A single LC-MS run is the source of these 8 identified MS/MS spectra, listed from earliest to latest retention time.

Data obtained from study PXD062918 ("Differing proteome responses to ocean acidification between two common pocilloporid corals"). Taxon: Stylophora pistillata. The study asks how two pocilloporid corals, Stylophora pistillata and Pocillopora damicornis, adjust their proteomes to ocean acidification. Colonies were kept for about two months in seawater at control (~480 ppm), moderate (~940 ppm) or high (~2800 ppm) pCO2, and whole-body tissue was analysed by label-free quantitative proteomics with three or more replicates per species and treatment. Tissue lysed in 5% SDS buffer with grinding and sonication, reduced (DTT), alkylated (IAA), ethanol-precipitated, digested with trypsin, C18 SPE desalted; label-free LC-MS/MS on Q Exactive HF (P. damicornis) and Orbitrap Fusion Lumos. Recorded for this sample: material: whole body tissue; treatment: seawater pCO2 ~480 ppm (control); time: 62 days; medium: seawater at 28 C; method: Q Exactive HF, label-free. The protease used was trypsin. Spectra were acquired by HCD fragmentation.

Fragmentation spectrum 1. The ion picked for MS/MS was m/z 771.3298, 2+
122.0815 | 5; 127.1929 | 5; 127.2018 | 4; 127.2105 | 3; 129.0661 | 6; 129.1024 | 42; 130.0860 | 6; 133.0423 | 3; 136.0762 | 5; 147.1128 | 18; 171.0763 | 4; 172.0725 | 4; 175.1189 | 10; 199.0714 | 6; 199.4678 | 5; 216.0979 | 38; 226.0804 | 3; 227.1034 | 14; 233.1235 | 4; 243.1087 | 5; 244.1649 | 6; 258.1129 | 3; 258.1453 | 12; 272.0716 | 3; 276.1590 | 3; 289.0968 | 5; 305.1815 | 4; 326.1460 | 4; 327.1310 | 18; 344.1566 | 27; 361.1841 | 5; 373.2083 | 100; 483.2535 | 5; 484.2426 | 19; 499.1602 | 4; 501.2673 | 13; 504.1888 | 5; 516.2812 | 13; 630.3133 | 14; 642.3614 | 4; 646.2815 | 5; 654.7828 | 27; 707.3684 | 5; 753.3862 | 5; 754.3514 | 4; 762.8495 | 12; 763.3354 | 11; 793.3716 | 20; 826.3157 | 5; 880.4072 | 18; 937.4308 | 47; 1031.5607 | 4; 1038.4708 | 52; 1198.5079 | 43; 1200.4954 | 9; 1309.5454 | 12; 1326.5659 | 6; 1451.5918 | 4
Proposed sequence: TNQC[Carbamidomethyl]TGSYEQPEK [0.99]
Peak labels:
mz,ion
373.2083,y3
1038.4708,y9
937.4308,y8
1198.5079,y10
129.1024,y1-H2O
216.0979,b2
654.7828,y11-H2O 2+
344.1566,b3
793.3716,y6
484.2426,y4-NH3
880.4072,y7
147.1128,y1
327.1310,b3-NH3
630.3133,y5
227.1034,PE internal
501.2673,y4
1309.5454,y11-NH3
258.1453,y2-H2O
199.0714,b2-NH3
1326.5659,y11
130.0860,y1-NH3
243.1087,NQ internal
483.2535,y4-H2O
136.0762,immonium Y
289.0968,QC[Carbamidomethyl] internal
504.1888,b4
326.1460,b3-H2O
276.1590,y2
133.0423,immonium C(cam)

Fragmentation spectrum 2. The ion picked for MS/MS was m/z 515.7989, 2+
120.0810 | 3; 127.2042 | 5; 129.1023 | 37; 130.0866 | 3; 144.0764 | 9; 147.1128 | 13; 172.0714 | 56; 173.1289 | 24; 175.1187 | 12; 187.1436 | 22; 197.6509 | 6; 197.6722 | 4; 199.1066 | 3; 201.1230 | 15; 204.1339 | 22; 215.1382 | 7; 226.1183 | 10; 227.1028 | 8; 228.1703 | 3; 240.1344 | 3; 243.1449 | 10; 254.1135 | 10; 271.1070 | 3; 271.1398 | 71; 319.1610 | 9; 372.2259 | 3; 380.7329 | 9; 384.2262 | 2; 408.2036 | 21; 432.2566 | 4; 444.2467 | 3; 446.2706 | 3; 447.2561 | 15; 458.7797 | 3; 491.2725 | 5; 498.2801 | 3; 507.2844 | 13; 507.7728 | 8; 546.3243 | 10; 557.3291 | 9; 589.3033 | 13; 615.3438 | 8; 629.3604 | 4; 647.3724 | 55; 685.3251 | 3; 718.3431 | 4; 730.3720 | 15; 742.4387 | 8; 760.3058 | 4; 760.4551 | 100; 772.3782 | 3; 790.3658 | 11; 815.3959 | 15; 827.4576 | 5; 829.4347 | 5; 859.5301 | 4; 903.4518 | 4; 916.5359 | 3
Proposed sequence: NGVITVKDGK [0.99]
Peak labels:
mz,ion
760.4551,y7
271.1398,b3
172.0714,b2
647.3724,y6
129.1023,y1-H2O
173.1289,TV-CO internal
204.1339,y2
187.1436,IT-CO internal
201.1230,TV internal
447.2561,y4
147.1128,y1
507.2844,precursor-NH3 2+
546.3243,y5
254.1135,b3-NH3
243.1449,a3
319.1610,y3
144.0764,a2
380.7329,y7 2+
742.4387,y7-H2O
215.1382,IT internal
827.4576,b8
629.3604,y6-H2O
859.5301,y8
228.1703,VK internal
130.0866,y1-NH3
444.2467,TVKD internal
458.7797,y9 2+
384.2262,b4

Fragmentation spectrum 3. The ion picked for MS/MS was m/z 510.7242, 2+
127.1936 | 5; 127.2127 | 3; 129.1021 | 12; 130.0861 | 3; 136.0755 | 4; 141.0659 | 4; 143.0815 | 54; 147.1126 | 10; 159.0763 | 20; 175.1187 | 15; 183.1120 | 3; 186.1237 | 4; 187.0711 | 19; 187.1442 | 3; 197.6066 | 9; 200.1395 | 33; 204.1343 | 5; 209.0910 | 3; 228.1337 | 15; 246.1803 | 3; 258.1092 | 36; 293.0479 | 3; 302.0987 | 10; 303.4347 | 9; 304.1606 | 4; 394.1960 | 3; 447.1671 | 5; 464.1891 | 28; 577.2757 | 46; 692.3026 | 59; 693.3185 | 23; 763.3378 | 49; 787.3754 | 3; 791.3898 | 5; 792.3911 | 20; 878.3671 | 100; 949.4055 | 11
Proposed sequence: AADADLC[Carbamidomethyl]ER [0.99]
Peak labels:
mz,ion
878.3671,y7
692.3026,y5
143.0815,b2
763.3378,y6
577.2757,y4
258.1092,b3
464.1891,y3
159.0763,AD-CO internal
187.0711,AD internal
175.1187,y1
949.4055,y8
302.0987,DAD internal
447.1671,y3-NH3
304.1606,y2

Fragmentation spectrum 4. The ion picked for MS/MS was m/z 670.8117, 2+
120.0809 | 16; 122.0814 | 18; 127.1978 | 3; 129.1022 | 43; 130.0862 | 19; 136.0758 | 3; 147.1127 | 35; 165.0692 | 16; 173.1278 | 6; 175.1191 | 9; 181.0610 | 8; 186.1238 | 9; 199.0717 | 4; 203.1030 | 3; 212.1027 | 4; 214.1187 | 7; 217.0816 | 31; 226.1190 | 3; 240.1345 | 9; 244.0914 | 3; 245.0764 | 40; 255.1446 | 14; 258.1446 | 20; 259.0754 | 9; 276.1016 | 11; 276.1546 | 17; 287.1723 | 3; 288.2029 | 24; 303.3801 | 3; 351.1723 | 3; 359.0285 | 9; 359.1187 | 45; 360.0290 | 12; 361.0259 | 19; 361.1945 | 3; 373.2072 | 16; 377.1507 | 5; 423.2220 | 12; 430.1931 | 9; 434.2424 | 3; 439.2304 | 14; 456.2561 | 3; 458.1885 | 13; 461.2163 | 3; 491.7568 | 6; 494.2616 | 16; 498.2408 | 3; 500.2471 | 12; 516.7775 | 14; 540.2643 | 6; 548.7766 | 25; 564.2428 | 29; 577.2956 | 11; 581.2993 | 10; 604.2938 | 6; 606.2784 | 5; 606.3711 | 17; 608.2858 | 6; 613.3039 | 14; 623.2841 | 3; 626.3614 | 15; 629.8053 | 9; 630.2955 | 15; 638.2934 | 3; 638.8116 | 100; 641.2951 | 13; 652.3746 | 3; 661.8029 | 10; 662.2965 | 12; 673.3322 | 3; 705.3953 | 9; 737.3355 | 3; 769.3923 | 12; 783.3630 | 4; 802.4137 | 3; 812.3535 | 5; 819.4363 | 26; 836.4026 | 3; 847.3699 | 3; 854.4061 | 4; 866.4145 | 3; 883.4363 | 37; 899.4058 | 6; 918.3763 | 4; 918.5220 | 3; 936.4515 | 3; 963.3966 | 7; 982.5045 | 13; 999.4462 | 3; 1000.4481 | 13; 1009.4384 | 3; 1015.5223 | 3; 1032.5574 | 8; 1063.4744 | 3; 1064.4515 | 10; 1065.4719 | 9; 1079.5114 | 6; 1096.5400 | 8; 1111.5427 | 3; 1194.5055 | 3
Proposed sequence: DENVNKM[Oxidation]AFEK [0.99]
Peak labels:
mz,ion
638.8116,precursor-CH4SO 2+
359.1187,b3
129.1022,y1-H2O
245.0764,b2
883.4363,y7
147.1127,y1
217.0816,a2
819.4363,y7-CH4SO
548.7766,y9 2+
258.1446,y2-H2O
130.0862,y1-NH3
276.1546,y2
120.0809,immonium F
494.2616,y4
613.3039,y10 2+
516.7775,y9-CH4SO 2+
458.1885,b4
982.5045,y8
641.2951,y5
769.3923,y6
662.2965,precursor-NH3 2+
423.2220,y3
577.2956,y5-CH4SO
581.2993,y10-CH4SO 2+
661.8029,precursor-H2O 2+
705.3953,y6-CH4SO
430.1931,a4
1065.4719,b9
1096.5400,y9
1079.5114,y9-NH3
491.7568,y8 2+
540.2643,y9-NH3 2+
604.2938,y10-H2O 2+
854.4061,b8-CH4SO
783.3630,b7-CH4SO
1194.5055,b10
623.2841,y5-H2O
847.3699,b7
461.2163,NKM[Oxidation]A internal
456.2561,NVNK internal
866.4145,y7-NH3

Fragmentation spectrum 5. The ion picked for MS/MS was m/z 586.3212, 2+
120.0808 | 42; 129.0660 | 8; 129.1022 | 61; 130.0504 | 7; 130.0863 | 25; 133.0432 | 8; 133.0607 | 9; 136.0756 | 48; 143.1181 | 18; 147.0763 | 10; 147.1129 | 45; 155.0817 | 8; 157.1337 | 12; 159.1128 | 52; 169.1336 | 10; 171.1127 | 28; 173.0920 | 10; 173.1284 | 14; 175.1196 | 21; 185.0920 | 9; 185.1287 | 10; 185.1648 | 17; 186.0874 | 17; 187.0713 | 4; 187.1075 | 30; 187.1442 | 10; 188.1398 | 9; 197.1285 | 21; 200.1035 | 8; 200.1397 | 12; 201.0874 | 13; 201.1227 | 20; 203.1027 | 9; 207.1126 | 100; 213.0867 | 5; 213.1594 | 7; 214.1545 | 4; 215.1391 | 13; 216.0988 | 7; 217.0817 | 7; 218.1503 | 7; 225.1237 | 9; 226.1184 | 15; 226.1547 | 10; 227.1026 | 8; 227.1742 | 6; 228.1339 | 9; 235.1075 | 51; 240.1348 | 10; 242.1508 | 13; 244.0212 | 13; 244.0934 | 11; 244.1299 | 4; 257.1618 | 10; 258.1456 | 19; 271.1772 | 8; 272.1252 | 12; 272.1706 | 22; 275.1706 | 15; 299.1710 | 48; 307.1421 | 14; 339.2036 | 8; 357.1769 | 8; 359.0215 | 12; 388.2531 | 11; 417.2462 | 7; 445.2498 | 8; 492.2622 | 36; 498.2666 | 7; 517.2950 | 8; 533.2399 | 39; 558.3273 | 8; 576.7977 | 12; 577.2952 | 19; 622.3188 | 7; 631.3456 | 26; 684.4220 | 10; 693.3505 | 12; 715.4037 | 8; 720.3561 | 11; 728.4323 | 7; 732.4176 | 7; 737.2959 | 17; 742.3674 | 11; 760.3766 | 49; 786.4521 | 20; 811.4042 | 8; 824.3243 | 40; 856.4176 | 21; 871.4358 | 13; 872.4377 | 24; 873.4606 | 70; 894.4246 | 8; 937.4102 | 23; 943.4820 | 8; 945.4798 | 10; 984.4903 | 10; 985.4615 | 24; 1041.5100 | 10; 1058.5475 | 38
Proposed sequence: LGQLENEIQK [0.99]
Peak labels:
mz,ion
873.4606,y7
129.1022,y1-H2O
760.3766,y6
299.1710,b3
147.1129,y1
1058.5475,y9
492.2622,y8-H2O 2+
171.1127,b2
631.3456,y5
130.0863,y1-NH3
258.1456,y2-NH3
143.1181,a2
275.1706,y2
742.3674,y6-H2O
388.2531,y3
984.4903,y8-NH3
257.1618,y2-H2O
1041.5100,y9-NH3
271.1772,a3
517.2950,y4
357.1769,LEN internal

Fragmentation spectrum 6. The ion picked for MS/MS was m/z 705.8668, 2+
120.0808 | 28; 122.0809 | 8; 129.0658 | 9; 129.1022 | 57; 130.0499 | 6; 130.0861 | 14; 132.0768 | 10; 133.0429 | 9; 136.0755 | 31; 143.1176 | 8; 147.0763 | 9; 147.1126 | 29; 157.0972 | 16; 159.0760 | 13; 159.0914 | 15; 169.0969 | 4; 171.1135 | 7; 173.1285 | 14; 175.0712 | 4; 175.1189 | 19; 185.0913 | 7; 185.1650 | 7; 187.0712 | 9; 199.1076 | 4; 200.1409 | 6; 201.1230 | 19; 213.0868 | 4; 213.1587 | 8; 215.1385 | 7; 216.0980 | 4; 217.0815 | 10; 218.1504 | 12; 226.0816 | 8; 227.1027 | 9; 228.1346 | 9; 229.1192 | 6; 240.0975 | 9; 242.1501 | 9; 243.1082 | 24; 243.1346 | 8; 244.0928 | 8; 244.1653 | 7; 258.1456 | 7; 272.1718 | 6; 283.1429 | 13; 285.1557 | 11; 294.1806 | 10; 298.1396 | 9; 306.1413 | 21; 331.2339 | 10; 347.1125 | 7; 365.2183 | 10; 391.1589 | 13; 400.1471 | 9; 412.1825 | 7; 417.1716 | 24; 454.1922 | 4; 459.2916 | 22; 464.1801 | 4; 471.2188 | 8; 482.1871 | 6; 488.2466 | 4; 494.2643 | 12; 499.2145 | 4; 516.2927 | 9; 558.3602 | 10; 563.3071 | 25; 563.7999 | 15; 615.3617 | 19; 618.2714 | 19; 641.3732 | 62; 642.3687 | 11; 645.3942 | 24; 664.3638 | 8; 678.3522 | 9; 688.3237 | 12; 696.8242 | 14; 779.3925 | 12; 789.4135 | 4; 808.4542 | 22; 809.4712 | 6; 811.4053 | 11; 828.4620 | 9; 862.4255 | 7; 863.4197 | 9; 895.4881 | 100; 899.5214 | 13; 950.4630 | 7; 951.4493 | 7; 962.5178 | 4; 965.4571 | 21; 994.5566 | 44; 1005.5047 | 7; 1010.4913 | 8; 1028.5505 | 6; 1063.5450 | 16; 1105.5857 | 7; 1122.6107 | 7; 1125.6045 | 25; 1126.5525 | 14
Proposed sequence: ADVPEANVVGQVGR [0.90]
Peak labels:
mz,ion
563.3071,y11 2+
1125.6045,y11
175.1189,y1
615.3617,y6
159.0760,a2
899.5214,y9
828.4620,y8
516.2927,y5
187.0712,b2
258.1456,a3
1028.5505,y10
Likely also present: GVQC[Carbamidomethyl]GEDAVEAFK, charge 2, m/z 705.32; its peaks: y1 147.1126, b2 157.0972, b3 285.1557, y2 294.1806, y3 365.2183, y4 494.2643, y6 664.3638, y7 779.3925, y9 965.4571

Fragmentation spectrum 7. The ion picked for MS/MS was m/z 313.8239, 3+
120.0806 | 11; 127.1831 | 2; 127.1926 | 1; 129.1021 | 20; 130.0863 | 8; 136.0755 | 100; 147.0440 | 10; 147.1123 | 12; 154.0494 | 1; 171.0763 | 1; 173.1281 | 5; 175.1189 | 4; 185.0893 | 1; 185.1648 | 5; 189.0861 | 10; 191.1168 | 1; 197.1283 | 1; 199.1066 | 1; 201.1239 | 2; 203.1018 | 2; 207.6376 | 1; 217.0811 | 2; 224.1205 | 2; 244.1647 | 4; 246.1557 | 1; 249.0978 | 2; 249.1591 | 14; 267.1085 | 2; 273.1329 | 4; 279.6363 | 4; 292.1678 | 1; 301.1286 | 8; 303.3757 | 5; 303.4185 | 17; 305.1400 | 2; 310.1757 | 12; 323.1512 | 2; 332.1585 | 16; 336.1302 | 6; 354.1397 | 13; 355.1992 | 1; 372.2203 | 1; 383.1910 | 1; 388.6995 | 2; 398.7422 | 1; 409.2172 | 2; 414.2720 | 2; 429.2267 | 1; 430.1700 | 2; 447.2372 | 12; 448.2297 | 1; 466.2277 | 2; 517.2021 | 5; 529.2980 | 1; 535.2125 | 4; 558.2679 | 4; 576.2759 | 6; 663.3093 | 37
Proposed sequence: YISEHYK [0.99]
Peak labels:
mz,ion
136.0755,immonium Y
663.3093,y5
129.1021,y1-H2O
332.1585,y5 2+
249.1591,a2
354.1397,SEH internal
147.1123,y1
447.2372,y3
310.1757,y2
189.0861,SE-CO internal
301.1286,HY internal
130.0863,y1-NH3
336.1302,SEH-H2O internal
576.2759,y4
173.1281,IS-CO internal
517.2021,SEHY internal
279.6363,y4-H2O 2+
273.1329,HY-CO internal
558.2679,y4-H2O
217.0811,SE internal
323.1512,y5-H2O 2+
249.0978,EH-H2O internal
388.6995,y6 2+
430.1700,EHY internal
201.1239,IS internal
267.1085,EH internal
224.1205,y3 2+
429.2267,y3-H2O

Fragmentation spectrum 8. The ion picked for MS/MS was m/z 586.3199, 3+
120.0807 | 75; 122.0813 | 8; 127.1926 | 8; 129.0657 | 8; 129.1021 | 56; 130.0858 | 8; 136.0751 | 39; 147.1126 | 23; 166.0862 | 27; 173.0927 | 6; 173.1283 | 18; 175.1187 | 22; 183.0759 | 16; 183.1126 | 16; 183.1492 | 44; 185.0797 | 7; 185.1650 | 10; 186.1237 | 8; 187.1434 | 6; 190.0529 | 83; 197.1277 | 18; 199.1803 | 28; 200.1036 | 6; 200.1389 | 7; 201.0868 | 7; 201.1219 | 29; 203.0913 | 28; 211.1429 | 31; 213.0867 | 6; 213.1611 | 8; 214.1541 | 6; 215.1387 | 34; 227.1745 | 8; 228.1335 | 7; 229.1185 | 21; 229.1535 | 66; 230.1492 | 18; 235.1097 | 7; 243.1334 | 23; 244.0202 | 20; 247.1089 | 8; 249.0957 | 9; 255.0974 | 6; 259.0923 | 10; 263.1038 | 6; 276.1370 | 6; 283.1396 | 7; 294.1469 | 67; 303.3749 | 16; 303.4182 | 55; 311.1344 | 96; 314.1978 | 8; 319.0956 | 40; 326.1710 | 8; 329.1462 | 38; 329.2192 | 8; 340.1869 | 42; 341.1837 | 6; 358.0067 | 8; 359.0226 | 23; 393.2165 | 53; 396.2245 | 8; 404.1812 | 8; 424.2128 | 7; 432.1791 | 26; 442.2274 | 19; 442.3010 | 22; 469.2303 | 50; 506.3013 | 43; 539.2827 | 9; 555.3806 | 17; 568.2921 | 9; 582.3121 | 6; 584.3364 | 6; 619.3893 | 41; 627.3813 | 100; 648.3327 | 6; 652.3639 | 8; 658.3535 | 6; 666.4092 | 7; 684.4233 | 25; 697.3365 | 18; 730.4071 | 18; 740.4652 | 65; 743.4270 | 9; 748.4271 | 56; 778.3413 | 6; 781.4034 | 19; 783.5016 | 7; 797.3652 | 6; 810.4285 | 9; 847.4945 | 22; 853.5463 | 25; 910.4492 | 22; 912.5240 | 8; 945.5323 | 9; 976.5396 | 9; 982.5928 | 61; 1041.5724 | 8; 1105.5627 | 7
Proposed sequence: EAQLPLEEVELLVM[Oxidation]K [0.99]
Peak labels:
mz,ion
311.1344,b3-H2O
294.1469,y2
748.4271,y6
129.1021,y1-H2O
393.2165,y3
469.2303,PLEE internal
506.3013,y4
340.1869,PLE internal
619.3893,y5
329.1462,b3
684.4233,y6-CH4SO
147.1126,y1
910.4492,b8
442.3010,y4-CH4SO
847.4945,y7
781.4034,b7
442.2274,b4
697.3365,PLEEVE internal
230.1492,y2-CH4SO
730.4071,y6-H2O
183.0759,b2-H2O
539.2827,b5
976.5396,y8
329.2192,y3-CH4SO
652.3639,b6
130.0858,y1-NH3
424.2128,b4-H2O
1105.5627,y9
201.0868,b2
783.5016,y7-CH4SO
658.3535,y11 2+
173.0927,a2
276.1370,y2-H2O